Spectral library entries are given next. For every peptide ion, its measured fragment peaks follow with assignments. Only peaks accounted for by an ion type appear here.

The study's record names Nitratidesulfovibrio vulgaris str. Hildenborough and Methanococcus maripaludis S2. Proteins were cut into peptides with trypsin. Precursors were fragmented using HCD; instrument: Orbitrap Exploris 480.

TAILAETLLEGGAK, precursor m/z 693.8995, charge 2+
129.102 8 y1-H2O
145.097 26 a2
147.113 5 y1
157.134 6 internal-AI-CO
173.092 72 b2
185.129 11 internal-AI
199.181 16 internal-IL-CO
227.176 12 internal-IL
268.166 6 b3-H2O
275.172 4 y3
286.177 73 b3
298.213 6 internal-AIL
302.136 4 internal-AET
314.172 3 internal-LAE
332.194 26 y4
371.268 4 a4
381.251 4 b4-H2O
399.261 11 b4
415.220 5 internal-LAET
442.303 3 a5
443.227 4 y5-H2O
452.288 3 b5-H2O
461.236 25 y5
470.299 5 b5
486.258 4 y10-NH3^2
574.322 28 y6
687.405 19 y7
788.453 36 y8
899.484 7 y9-H2O
917.497 56 y9
970.524 6 y10-H2O
971.516 6 y10-NH3
988.534 100 y10
1083.608 4 y11-H2O
1084.607 5 y11-H2O isotope
1101.617 71 y11
1214.706 11 y12
1215.702 11 y12 isotope
Confidence in the match: 0.99

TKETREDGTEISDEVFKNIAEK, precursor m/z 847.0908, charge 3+
129.103 100 y1-H2O
130.087 27 y1-NH3
147.113 55 y1
230.151 16 b2
258.145 25 y2-H2O
276.155 29 y2
347.193 34 y3
425.248 12 y7^2
474.781 17 y8^2
539.301 30 y9^2
565.261 23 b10-H2O^2
574.274 89 b10^2
596.818 14 y10^2
630.809 56 b11^2
640.332 36 y11^2
674.320 27 b12^2
696.875 24 y12^2
702.418 38 y6
722.839 14 b13-H2O^2
731.838 47 b13^2
787.355 14 b14-H2O^2
796.359 79 b14^2
832.415 25 a7
840.426 16 y15^2
841.098 44 p-H2O^3
841.421 82 p-NH3^3
849.486 100 y7
860.411 26 b7
919.426 20 b16^2
948.554 43 y8
983.477 13 b17^2
1031.494 16 b18-H2O^2
1040.507 21 b18^2
1077.597 25 y9
1097.049 26 b19^2
1132.565 34 b20^2
1147.529 77 b10
1155.564 28 y20^2
1192.627 36 y10
1197.077 39 b21^2
1260.613 23 b11
1279.654 65 y11
1462.673 18 b13
Confidence in the match: 0.99

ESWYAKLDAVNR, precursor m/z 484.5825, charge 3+
102.055 17 a1
136.076 50 imm(Y)
159.092 100 imm(W)
175.119 17 y1
189.087 15 a2
199.071 12 b2-H2O
200.139 20 internal-AK
207.113 10 internal-YA-CO
235.107 5 internal-YA
246.125 7 internal-SW-CO
272.135 6 y2-NH3
274.120 10 internal-SW
289.164 17 y2
363.205 5 internal-YAK
385.152 14 b3-H2O
388.231 24 y3
399.234 5 y7-H2O^2
399.730 11 y7-NH3^2
408.241 48 y7^2
428.251 7 internal-AKLD
443.760 43 y8^2
459.268 55 y4
476.289 10 internal-YAKL
525.292 85 y9^2
548.216 8 b4-H2O
574.296 74 y5
618.332 23 y10^2
661.847 10 y11^2
687.380 96 y6
815.478 25 y7
886.519 23 y8
1049.582 6 y9
Confidence in the match: 0.99